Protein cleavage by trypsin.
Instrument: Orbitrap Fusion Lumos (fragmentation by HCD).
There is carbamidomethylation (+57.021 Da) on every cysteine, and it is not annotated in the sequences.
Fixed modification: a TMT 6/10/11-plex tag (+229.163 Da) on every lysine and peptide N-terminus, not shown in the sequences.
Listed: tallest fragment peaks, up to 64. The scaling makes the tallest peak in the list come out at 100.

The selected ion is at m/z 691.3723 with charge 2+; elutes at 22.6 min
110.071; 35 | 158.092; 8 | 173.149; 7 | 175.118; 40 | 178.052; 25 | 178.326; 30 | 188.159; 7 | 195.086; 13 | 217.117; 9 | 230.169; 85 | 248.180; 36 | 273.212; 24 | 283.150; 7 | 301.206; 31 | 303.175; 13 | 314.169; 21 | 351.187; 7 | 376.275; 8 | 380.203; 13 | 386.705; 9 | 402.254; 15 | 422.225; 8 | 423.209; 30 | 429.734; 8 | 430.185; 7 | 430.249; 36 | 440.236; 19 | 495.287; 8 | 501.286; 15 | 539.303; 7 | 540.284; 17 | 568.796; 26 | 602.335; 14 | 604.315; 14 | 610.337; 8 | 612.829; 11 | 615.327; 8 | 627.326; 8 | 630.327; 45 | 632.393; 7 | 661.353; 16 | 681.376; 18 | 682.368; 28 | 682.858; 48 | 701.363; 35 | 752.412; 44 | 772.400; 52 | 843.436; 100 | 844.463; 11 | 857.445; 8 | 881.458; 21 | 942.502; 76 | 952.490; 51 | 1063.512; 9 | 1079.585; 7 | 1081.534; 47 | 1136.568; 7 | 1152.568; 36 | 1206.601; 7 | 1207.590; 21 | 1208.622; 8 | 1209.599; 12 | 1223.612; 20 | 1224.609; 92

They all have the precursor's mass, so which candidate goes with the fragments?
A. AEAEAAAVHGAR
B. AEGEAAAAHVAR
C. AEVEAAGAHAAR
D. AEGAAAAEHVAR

A. b and y ions matched in the spectrum: 21 for A, 8 for B, 9 for C and 9 for D.

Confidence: confident, 99%
Fragment ions:
mz,ion
843.436,b7
230.169,intact tag
942.502,b8
772.400,b6
952.490,y10
682.858,p-NH3^2
1081.534,y11
630.327,b4
752.412,y8
175.118,y1
430.249,b2
701.363,b5
110.071,H immonium
301.206,b1
423.209,y4-NH3
682.368,p-H2O^2
568.796,b10^2
273.212,a1
881.458,y9
440.236,y4
681.376,y7
540.284,b9^2
402.254,a2
501.286,b3
602.335,a4
604.315,b11^2
303.175,y3
195.086,internal HG
422.225,y4-H2O
610.337,y6
158.092,y1-NH3
539.303,y5